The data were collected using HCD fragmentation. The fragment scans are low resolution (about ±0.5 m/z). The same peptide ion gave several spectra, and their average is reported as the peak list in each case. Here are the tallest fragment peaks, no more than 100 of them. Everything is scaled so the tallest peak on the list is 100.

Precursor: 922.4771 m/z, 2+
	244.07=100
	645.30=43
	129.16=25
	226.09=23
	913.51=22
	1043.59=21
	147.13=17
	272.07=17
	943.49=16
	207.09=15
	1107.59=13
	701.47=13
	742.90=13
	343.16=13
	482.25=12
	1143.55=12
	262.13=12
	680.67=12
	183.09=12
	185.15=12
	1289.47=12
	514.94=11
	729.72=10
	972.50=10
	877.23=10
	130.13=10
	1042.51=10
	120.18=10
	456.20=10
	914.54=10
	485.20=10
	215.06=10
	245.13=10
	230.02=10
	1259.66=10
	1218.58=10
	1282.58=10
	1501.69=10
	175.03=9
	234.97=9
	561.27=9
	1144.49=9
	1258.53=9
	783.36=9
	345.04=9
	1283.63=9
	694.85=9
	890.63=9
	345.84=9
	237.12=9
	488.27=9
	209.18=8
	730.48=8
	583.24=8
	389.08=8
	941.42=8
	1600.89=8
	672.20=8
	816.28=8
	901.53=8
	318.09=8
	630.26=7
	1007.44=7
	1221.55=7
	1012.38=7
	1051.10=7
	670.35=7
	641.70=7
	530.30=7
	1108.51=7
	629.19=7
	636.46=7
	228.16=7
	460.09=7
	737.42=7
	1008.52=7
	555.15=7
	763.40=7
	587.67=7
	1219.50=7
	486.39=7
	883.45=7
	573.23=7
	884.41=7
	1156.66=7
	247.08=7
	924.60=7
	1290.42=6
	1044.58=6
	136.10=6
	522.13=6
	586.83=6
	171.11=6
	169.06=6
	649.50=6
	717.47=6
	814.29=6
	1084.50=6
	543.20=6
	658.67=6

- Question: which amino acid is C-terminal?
  Lysine [K].

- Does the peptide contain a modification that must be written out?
  No, there is none to report.

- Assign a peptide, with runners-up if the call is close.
  LNDDDKTVAAMDVLVPK, firm, 99%

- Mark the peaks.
  147.13 y1 +K
244.07 y2 +P
456.20 y4 +LV
670.35 y6 +DV
943.49 y9 +AAM
1042.51 y10 +V
1143.55 y11 +T
228.16 b2 +LN
573.23 b5 +DDD
701.47 b6 +K
901.53 b8 +TV
972.50 b9 +A
1043.59 b10 +A
1289.47 b12 +MD
645.30 b12++
694.85 b13++ +V
1600.89 b15 +LV
129.16 y1-H2O
226.09 y2-H2O
783.36 y7-H2O
555.15 b5-H2O
883.45 b8-H2O
1156.66 b11-H2O
343.16 b3 or y3
1501.69 y14 or b14
913.51 parent-H2O++
1044.58 b10 isotope
1144.49 y11 isotope
1290.42 b12 isotope

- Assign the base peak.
  Peak at m/z 244.07, assigned y2: the last 2 residues (PK), charge 1+.

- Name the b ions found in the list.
  b2, b5, b6, b8, b9, b10, b12, b13 and b15.

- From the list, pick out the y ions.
  y1, y2, y4, y6, y9, y10 and y11.